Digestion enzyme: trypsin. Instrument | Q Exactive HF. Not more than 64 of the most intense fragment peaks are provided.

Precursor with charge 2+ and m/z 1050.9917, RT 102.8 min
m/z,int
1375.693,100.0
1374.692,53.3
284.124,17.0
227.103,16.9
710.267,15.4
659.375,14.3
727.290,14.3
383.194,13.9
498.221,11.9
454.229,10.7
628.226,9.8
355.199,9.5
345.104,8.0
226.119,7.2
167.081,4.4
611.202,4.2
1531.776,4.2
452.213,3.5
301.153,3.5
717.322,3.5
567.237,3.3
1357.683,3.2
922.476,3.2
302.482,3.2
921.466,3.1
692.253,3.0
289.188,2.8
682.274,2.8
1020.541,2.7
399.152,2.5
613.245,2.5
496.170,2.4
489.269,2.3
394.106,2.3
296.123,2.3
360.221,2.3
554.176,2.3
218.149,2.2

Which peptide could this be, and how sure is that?
DDNPEGVPQEVFDGIEAAAK
Probability correct: 99%
Competing matches: none

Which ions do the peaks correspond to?
1374.692 y13; 284.124 internal PEG; 710.267 b7-NH3; 659.375 y7; 727.290 b7; 383.194 internal PEGV; 454.229 internal VPQE; 628.226 b6; 345.104 b3; 611.202 b6-NH3; 1357.683 y13-NH3; 922.476 y9 M+1; 921.466 y9; 289.188 y3; 1020.541 y10; 489.269 y5; 360.221 y4; 554.176 b5-NH3; 218.149 y2

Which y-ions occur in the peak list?
y2, y3, y4, y5, y7, y9, y10 and y13.

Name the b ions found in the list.
b3, b6 and b7.